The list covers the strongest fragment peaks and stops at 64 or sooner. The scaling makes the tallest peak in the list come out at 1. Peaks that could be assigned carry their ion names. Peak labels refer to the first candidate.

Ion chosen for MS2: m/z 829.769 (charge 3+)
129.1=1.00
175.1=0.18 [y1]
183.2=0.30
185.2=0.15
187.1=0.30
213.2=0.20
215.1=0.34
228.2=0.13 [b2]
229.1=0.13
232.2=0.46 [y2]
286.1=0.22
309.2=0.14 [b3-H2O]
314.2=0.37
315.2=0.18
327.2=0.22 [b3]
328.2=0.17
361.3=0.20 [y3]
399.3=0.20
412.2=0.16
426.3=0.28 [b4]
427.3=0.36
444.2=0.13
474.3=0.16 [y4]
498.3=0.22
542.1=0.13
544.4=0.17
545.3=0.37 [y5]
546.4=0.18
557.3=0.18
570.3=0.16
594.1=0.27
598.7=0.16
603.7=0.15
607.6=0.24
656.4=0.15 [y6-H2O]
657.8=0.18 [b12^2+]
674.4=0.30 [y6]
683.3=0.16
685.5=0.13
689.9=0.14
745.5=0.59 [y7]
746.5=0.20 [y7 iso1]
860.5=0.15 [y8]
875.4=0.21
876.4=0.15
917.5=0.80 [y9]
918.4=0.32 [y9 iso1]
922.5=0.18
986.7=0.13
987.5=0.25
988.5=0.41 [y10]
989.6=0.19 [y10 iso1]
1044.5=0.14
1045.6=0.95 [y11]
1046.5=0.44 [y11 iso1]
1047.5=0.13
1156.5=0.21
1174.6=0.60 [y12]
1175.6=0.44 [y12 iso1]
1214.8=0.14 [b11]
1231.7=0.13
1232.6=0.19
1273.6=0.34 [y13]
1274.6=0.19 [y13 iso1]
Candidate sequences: {"KVVVTKDETTIVEGAGDAEAIQ(deam)GR": "high, 99%"}
Theoretical neutral mass: 2486.2864 Da | Share of listed intensity explained: 51% | Bonds covered: 16 of 23 | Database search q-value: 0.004 | Precursor neutral mass: 2486.285 Da | Stretches of unproven order: K1-V2, T5-I11

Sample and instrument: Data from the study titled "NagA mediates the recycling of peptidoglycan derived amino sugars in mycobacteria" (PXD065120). The material is from Mycolicibacterium smegmatis. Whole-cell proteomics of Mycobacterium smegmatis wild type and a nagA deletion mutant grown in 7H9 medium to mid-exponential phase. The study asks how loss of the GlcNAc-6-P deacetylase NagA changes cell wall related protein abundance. Experimental condition: material: whole cells; medium: Middlebrook 7H9; time: mid-exponential phase (OD600 0.8); genotype: wild type. Proteins were subjected to digestion with trypsin. The measurements were made on Orbitrap Fusion. The fragment scans are low resolution (about ±0.5 m/z).